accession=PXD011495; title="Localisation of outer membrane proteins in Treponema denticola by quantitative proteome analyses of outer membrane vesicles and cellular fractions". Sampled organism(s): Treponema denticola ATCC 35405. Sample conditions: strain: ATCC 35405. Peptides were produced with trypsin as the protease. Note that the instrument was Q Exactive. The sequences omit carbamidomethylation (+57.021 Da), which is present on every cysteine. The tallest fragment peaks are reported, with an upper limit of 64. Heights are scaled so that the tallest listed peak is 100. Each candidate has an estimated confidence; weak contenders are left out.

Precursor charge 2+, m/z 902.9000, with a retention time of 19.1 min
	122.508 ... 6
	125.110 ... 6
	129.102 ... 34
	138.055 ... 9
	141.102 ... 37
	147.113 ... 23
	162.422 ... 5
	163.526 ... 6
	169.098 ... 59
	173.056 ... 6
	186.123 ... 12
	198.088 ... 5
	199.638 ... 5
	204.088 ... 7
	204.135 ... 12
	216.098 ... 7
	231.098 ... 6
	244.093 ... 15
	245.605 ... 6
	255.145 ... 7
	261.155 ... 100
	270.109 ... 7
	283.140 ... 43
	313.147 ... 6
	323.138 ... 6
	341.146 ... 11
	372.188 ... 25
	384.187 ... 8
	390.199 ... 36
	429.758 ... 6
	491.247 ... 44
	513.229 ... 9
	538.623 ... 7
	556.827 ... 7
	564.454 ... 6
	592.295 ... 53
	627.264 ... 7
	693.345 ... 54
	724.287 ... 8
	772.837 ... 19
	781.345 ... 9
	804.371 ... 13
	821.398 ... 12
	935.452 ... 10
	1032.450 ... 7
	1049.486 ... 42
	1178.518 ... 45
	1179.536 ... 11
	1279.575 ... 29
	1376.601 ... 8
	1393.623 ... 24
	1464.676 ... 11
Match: GDAPANTENNQTTTEGGK (0.99)
Modifications: none; Elemental formula: C70H113N23O33; Mass error: -0.9 ppm; Explained intensity: 85%; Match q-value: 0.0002; Protein match: Treponemal membrane protein, putative (TDE_2432, Q73JI6); Precursor neutral mass: 1803.785 Da
Matched peaks: 147.113 (y1), 204.135 (y2), 261.155 (y3), 390.199 (y4), 491.247 (y5), 592.295 (y6), 693.345 (y7), 821.398 (y8), 935.452 (y9), 1049.486 (y10), 1178.518 (y11), 1279.575 (y12), 1393.623 (y13), 173.056 (b2), 244.093 (b3), 341.146 (b4), 129.102 (y1-H2O), 186.123 (y2-H2O), 372.188 (y4-H2O), 804.371 (y8-NH3), 1032.450 (y10-NH3), 1376.601 (y13-NH3), 772.837 (y15-NH3^2+), 323.138 (b4-H2O), 216.098 (a3), 141.102 (int. AP-CO), 169.098 (int. AP), 231.098 (int. TE), 283.140 (int. PAN), 384.187 (int. PANT), 513.229 (int. PANTE)